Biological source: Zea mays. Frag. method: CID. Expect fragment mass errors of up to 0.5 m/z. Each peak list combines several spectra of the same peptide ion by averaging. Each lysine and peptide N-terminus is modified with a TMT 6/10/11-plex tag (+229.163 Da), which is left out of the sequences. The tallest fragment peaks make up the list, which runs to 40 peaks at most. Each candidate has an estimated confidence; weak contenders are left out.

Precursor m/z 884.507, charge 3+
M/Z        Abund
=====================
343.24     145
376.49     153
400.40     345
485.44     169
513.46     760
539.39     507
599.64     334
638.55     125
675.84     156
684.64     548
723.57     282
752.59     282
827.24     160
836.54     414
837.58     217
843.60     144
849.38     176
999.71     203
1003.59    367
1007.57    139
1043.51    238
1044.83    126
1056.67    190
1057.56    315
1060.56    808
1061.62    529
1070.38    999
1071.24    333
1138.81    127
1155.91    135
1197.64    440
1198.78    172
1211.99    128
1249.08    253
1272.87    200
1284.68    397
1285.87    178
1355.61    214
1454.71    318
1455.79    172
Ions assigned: 343.24: b1; 376.49: y1; 400.40: b2; 485.44: a3; 513.46: b3; 539.39: y2; 599.64: y8²⁺; 638.55: y3; 684.64: y10²⁺; 723.57: b5; 752.59: y4; 827.24: y13²⁺; 836.54: b6; 837.58: b6 isotope; 849.38: y5-NH3; 999.71: b7; 1003.59: y6; 1007.57: b17²⁺; 1043.51: y7-NH3; 1056.67: b8; 1057.56: b18²⁺; 1060.56: y7; 1061.62: y7 isotope; 1070.38: y17²⁺; 1138.81: b19²⁺; 1197.64: y8; 1198.78: y8 isotope; 1284.68: b10; 1285.87: b10 isotope; 1355.61: b11; 1454.71: b12; 1455.79: b12 isotope
Proposed peptide: LGIPIIYGIDAVHGHNNVYK (prob. 99%)
Modified residues: only the fixed ones
Calculated monoisotopic mass: 2650.5001 Da
Order not shown by the fragments: P4-I5, I9-D10, H15-N16